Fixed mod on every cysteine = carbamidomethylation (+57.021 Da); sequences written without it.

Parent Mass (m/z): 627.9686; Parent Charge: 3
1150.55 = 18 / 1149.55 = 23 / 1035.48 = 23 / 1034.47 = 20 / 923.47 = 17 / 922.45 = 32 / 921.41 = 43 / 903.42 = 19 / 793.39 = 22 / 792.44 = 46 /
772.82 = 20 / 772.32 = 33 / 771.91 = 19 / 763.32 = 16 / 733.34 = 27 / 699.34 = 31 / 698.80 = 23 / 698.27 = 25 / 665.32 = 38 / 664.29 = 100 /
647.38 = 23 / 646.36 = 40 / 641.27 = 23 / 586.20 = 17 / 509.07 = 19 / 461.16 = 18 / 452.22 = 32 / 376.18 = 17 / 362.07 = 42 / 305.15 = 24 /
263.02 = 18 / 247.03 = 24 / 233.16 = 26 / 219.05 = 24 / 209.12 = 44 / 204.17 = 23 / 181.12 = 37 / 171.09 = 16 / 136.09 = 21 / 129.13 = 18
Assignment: EPLFDMDIEKPDFTGK (99%)
Mods: none
Formula: C85H128N18O28S
Calculated mass: 1880.8866 Da
Mass error: -1.4 ppm
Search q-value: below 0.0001
Species: Trichodesmium erythraeum
Precursor neutral mass: 1880.884 Da
Residues whose order the peaks leave open: E1-L3, P11-D12, G15-K16
Peak assignments:
  664.29 y6+
  792.44 y7+
  209.12 b2-H2O+
  921.41 y8+
  665.32 y6+ isotope
  772.32 y13++
  452.22 y4+
  733.34 b6+
  698.27 y12++
  305.15 y3+
  1149.55 y10+
  641.27 y11++
  204.17 y2+
  793.39 y7+ isotope
  1034.47 y9+
  903.42 y8-H2O+
  461.16 y8++
  129.13 y1-H2O+
  1150.55 y10+ isotope
  763.32 y13-NH3++ or y13-H2O++

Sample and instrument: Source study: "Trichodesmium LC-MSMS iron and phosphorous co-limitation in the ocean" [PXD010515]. Species: Trichodesmium erythraeum IMS101. Recorded for this sample: strain: IMS101. The peptides come from proteins digested with trypsin. The peptides were measured on Orbitrap Fusion. The fragment scans are low resolution (about ±0.5 m/z).